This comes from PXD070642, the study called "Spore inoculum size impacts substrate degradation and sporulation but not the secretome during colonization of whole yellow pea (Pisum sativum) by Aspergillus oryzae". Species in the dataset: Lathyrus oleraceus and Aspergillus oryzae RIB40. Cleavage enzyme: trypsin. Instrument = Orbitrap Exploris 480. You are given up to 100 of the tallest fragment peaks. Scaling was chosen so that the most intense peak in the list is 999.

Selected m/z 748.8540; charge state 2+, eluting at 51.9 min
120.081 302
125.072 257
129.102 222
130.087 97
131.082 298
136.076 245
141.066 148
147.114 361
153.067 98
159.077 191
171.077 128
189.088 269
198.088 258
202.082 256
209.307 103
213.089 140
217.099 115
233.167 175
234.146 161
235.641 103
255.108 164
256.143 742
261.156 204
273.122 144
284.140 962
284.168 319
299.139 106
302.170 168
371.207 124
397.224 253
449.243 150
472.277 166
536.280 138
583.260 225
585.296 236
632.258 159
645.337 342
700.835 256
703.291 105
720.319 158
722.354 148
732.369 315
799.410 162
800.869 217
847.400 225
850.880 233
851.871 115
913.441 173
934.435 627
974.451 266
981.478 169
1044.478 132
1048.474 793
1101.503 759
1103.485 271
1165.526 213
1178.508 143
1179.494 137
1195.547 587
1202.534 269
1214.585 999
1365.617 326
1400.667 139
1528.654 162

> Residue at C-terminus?
K (lysine).

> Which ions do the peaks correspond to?
120.08: imm F
129.10: y1-H2O
130.09: y1-NH3
147.11: y1
171.08: b2-H2O
189.09: b2
302.17: b3
449.24: b4
645.34: y5
732.37: y6
847.40: y7
934.44: y8
1048.47: y9
1178.51: y10-NH3
1195.55: y10

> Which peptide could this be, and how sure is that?
1) STLFNSDSPQSWK	very strong, 99%

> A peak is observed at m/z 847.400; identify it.
You are looking at y7 at m/z 847.400, which corresponds to the last 7 residues (DSPQSWK), charge 1+.

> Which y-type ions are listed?
y1, y5, y6, y7, y8, y9 and y10.

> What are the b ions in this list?
b2, b3 and b4.

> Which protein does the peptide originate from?
chitinase (AO090020000207, Q2U4T9, Aspergillus oryzae), residues 53 to 65.